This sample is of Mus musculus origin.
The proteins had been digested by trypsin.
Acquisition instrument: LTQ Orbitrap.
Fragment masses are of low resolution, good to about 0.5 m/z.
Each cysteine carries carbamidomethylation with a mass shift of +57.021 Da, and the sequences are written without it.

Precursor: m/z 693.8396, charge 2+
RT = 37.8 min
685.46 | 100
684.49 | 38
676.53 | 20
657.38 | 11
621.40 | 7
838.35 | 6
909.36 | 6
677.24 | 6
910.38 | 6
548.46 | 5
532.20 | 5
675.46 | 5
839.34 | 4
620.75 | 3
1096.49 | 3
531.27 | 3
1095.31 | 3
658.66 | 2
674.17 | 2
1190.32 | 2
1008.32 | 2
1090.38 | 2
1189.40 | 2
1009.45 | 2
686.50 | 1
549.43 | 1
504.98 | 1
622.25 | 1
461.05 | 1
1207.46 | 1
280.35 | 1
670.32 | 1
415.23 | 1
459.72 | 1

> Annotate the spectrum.
- y7, 909.36
- y9^2, 548.46
- y5-NH3, 674.17
- y10-H2O^2, 620.75
- b5-NH3, 532.20
- b9-NH3, 1090.38
- b10-NH3, 1189.40
- precursor-H2O^2, 684.49

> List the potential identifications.
QYSVAFCNHVR(+6) [99%]

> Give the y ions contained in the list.
y7 and y9.

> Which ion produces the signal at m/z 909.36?
m/z 909.36 is identified as y7, representing the last 7 residues (AFCNHVR), charge 1+.

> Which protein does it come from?
Protein Niban 1 (Niban1, Q3UW53), residues 35 to 45.

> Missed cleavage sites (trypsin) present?
The peptide contains none.